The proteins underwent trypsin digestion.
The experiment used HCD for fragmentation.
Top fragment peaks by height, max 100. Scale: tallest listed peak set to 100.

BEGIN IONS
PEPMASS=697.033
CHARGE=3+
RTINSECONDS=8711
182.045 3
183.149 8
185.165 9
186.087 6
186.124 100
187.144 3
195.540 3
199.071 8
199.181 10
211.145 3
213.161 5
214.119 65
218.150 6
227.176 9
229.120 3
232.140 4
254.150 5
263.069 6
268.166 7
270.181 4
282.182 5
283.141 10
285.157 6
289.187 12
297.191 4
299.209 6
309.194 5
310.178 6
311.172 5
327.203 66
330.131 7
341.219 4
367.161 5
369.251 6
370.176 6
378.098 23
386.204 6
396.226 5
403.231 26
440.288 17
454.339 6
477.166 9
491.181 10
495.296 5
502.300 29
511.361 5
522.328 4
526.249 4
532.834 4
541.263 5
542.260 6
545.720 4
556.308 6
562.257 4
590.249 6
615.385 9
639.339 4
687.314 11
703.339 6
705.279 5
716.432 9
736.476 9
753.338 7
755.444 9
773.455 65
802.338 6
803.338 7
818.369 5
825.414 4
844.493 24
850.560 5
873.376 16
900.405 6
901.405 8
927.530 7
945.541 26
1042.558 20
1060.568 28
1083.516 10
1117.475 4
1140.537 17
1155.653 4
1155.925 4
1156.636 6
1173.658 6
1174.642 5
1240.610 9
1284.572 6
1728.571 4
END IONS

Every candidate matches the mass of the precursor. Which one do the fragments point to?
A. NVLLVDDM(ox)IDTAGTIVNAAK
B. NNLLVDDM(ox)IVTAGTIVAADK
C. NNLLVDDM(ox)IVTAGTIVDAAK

A. A count of matched b and y ions gives 15 for A, 0 for B and 2 for C.

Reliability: 99%
Identified fragments: 218.150: y2 +AK | 289.187: y3 +A | 403.231: y4 +N | 502.300: y5 +V | 615.385: y6 +I | 716.432: y7 +T | 773.455: y8 +G | 844.493: y9 +A | 945.541: y10 +T | 1060.568: y11 +D | 1173.658: y12 +I | 825.414: y16(2+) | 214.119: b2 +NV | 327.203: b3 +L | 440.288: b4 +L | 386.204: y4-NH3 | 755.444: y8-H2O | 927.530: y10-H2O | 1042.558: y11-H2O | 309.194: b3-H2O | 310.178: b3-NH3 | 522.328: b5-NH3 | 186.124: a2 | 299.209: a3 | 185.165: int VL-CO | 186.087: int NA | 199.181: int LL-CO | 213.161: int VL | 227.176: int LL | 229.120: int ID | 263.069: int DM(ox) | 285.157: int VNA | 330.131: int VDD | 378.098: int DDM(ox) | 477.166: int VDDM(ox) | 491.181: int DDM(ox)I